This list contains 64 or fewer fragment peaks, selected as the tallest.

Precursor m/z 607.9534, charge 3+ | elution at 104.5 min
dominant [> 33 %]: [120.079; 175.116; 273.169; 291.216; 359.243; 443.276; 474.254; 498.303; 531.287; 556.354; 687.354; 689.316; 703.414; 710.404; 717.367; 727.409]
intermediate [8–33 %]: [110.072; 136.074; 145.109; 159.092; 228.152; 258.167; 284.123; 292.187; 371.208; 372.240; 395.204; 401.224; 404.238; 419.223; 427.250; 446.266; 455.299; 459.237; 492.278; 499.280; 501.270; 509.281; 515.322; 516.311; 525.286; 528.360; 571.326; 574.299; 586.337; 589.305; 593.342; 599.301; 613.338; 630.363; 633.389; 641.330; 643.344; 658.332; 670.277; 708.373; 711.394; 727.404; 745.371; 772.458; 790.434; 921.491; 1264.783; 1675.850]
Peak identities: immonium F at 120.08, whole tag at 145.11, immonium W at 159.09, y1 at 175.12, b1 at 273.17, y3 at 359.24, b3-H2O at 427.25, y5 at 531.29, b4 at 574.30, b5 at 689.32, y6 at 717.37
Rank 1: [iTRAQ4plex]-QATEDPDGFWGDLAR (0.99)
Monoisotopic mass: 1820.8451 Da
Cleavages seen: 7 of 14
From protein: Acetyl-coenzyme A synthetase (acs, A0A2W1KCC9)
Protein positions: 38-52
Species: Acidithiobacillus ferrooxidans

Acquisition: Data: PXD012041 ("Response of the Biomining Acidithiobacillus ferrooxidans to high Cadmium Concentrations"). Source organism: Acidithiobacillus ferrooxidans ATCC 53993. Sample conditions: strain: ATCC 53993; material: cells; itraq mix: control (114), adapted to 100 mM CdSO4 (115), 60 min shock in 75 mM CdSO4 (116). The digest was prepared with trypsin. Which instrument? TripleTOF 5600.